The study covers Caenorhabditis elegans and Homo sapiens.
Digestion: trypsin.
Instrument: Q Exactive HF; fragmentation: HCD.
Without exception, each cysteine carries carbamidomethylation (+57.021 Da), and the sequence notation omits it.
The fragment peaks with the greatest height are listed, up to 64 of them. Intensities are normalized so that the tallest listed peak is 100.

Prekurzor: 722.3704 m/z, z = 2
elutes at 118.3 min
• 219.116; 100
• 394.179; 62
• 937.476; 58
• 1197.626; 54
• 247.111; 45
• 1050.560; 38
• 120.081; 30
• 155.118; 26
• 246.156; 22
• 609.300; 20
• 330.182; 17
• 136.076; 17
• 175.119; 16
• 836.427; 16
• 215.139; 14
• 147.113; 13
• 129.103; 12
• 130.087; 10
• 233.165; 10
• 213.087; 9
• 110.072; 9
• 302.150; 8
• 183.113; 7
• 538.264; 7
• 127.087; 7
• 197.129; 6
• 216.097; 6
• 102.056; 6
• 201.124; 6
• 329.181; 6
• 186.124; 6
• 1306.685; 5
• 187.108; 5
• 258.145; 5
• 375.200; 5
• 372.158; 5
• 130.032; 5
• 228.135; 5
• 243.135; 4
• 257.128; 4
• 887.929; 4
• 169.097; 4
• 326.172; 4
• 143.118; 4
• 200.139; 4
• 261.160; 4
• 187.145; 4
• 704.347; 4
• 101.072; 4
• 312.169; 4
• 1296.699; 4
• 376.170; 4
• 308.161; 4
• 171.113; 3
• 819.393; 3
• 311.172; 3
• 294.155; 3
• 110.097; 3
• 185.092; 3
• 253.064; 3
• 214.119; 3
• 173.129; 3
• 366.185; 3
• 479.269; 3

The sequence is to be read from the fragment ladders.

Charge 2+ and m/z 722.3704 put the neutral mass of the precursor at 1442.726 Da.

y ladder (C-terminus first), start = water + proton (19.018):
y1 175.119: +156.101 = R
y2 246.156: +71.037 = A
y3 375.200: +129.044 = E
y4 538.264: +163.064 = Y
y5 609.300: +71.036 = A
y7 836.427: +227.127 = a mass that would fit A + R, or L/I + N, or Q + V
y8 937.476: +101.049 = T
y9 1050.560: +113.084 = L/I
y10 1197.626: +147.066 = F
y11 1296.699: +99.073 = V
MH+ minus the last y ion: 147.03 = M(+15.99)

b series (read from the N-terminus; start 1.007, a proton):
b2 247.111: +246.104 = a mass that would fit M(+15.99) + V
b3 394.179: +147.068 = F

Sequence with mass gaps: M(ox)VFLT<227.127>AYEAR. Any L could be I.

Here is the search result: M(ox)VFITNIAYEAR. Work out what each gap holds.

The gap of 227.127 is NI, calculated 227.127.
Whole peptide: calculated 1442.723 Da, measured 1442.726.

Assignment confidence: almost certain
Ions assigned:
y_1	175.119
y_2	246.156
y_3	375.200
y_4	538.264
y_5	609.300
y_7	836.427
y_8	937.476
y_9	1050.560
y_10	1197.626
y_11	1296.699
b_2	247.111
b_3	394.179
b_2-CH4SO	183.113
b_3-CH4SO	330.182
b_3-H2O	376.170
b_6-H2O	704.347
a_2	219.116
a_3	366.185
internal-IT-CO	187.145
internal-IT-H2O	197.129
internal-NI-CO	200.139
internal-IT	215.139
internal-TN	216.097
internal-NI	228.135
internal-FI-CO	233.165
internal-FI	261.160
internal-ITN-H2O	311.172
internal-ITN	329.181
Imm-E	102.056
Imm-F	120.081
Imm-Y	136.076